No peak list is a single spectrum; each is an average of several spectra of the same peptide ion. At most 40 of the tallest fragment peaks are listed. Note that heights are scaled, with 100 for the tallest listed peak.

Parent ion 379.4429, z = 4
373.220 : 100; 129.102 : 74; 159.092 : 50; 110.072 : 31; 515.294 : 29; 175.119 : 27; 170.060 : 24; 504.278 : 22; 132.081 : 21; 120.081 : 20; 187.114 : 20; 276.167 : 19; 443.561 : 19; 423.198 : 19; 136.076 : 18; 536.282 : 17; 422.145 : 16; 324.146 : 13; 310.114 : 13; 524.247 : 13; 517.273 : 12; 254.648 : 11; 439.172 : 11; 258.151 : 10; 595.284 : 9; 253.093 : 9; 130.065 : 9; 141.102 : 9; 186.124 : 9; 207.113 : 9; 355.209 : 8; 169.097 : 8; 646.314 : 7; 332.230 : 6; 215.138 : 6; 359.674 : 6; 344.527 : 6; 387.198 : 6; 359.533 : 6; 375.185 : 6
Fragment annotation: 175.119 (y(1) +R) | 276.167 (y(2) +T) | 373.220 (y(3) +P) | 187.114 (y(3)²⁺) | 359.533 (y(8)³⁺) | 443.561 (y(10)³⁺ +HD) | 324.146 (b(2) +WH) | 439.172 (b(3) +D) | 258.151 (y(2)-H2O) | 355.209 (y(3)-H2O) | 375.185 (prec-NH3⁴⁺) | 253.093 (internal HD) | 110.072 (imm. H) | 120.081 (imm. F) | 159.092 (imm. W)
Interpretation: WHDNKEFK[+57.0215]PTR - 35% / WHDNK[+57.0215]EFKPTR - 35% / WHDNKE[+57.0215]FKPTR - 20%
From protein: Dipeptide-binding protein (dppA, P23847)

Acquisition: Biological source: Escherichia coli. Acquired with HCD fragmentation.